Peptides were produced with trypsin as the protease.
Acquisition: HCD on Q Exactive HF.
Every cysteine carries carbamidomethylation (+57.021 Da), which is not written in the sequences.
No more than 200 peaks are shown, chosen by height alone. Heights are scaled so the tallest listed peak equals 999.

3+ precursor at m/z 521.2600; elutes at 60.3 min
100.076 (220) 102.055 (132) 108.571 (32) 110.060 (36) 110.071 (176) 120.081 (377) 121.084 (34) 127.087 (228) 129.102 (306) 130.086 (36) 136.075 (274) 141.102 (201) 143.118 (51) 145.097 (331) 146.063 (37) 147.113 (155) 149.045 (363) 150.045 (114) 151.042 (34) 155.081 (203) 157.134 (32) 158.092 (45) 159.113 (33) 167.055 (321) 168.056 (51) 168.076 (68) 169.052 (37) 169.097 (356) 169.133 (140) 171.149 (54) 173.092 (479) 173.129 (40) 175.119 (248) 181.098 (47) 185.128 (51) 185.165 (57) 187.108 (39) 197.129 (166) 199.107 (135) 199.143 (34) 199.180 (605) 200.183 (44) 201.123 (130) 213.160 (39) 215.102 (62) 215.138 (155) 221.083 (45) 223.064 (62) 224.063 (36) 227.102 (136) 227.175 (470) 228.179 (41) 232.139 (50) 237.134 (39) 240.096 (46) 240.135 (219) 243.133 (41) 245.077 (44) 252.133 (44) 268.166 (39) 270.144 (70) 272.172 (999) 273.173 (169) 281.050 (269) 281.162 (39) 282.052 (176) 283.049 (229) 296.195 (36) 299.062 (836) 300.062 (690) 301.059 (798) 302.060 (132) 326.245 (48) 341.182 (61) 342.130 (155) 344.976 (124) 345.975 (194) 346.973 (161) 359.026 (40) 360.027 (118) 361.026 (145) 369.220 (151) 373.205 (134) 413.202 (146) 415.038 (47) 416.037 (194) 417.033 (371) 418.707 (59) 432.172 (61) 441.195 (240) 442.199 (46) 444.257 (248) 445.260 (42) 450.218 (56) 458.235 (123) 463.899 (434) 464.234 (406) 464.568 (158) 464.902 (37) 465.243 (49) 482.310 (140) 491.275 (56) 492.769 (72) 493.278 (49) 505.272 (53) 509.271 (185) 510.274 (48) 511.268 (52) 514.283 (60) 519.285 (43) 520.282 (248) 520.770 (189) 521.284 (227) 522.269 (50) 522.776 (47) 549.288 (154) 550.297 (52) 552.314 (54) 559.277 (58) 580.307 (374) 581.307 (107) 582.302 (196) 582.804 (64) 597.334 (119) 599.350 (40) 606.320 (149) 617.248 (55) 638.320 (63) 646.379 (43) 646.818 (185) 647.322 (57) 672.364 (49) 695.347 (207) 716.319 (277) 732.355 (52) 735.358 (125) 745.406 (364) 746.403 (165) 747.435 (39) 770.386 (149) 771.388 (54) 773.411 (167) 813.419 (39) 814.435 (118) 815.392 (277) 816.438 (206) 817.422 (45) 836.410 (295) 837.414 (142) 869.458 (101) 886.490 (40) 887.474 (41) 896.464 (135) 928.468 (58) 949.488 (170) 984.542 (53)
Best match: ATPEDVITESDKTR
Match probability: 0.90
PTMs: none | Formula: C64H108N18O27 | Calculated mass: 1560.7631 Da | Intensity explained: 18% | Bond coverage: 9 of 13 | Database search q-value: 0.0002 | Observed mass: 1560.758 Da
What each peak is:
175.119  y1
519.285  y4
606.320  y5
735.358  y6
836.410  y7
418.707  y7^2+
949.488  y8
582.302  y10^2+
646.818  y11^2+
695.347  y12^2+
463.899  y12^3+
173.092  b2
270.144  b3
158.092  y1-NH3
155.081  b2-H2O
252.133  b3-H2O
145.097  a2
102.055  Imm-E
464.234  y12^3+ isotope
464.568  y12^3+ 2nd isotope
464.902  y12^3+ 3rd isotope
582.804  y10^2+ isotope
647.322  y11^2+ isotope
837.414  y7 isotope